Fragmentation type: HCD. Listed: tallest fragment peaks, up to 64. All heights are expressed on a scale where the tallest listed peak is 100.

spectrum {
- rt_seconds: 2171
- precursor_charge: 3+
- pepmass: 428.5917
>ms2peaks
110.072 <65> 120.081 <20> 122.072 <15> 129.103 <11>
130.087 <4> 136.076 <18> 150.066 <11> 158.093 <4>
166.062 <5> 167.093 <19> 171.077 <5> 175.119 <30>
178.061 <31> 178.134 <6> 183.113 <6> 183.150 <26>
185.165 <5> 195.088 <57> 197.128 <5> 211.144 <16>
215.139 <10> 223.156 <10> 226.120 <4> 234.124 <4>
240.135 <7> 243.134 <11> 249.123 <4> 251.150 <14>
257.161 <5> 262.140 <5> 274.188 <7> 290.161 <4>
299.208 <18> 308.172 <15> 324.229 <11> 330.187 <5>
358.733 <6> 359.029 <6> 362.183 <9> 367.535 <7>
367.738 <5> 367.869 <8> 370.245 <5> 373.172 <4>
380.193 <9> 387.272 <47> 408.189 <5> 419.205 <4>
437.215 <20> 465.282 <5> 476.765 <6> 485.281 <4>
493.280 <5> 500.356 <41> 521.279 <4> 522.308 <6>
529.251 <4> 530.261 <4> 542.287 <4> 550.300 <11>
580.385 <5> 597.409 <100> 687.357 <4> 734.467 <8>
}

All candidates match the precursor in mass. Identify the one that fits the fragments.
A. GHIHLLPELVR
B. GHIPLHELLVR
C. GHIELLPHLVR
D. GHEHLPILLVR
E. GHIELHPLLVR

Choice E, GHIELHPLLVR. Counting the matched b and y ions gives 5 for A, 6 for B, 9 for C, 5 for D and 13 for E.

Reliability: almost certain, 99%
Fragment assignments:
110.072 H immonium
158.093 y1-NH3
167.093 a2
175.119 y1
183.150 int(PL-CO)
195.088 b2
211.144 int(PL)
215.139 int(IE-CO)
223.156 int(HI-CO)
243.134 int(IE)
251.150 int(HI)
257.161 y2-NH3
274.188 y2
290.161 b3-H2O
299.208 y5++
308.172 b3
324.229 int(PLL)
362.183 int(HIE-H2O)
367.738 y6++
370.245 y3-NH3
380.193 int(HIE)
387.272 y3
419.205 b4-H2O
437.215 b4
493.280 int(HIEL)
500.356 y4
522.308 a5
550.300 b5
580.385 y5-NH3
597.409 y5
687.357 b6
734.467 y6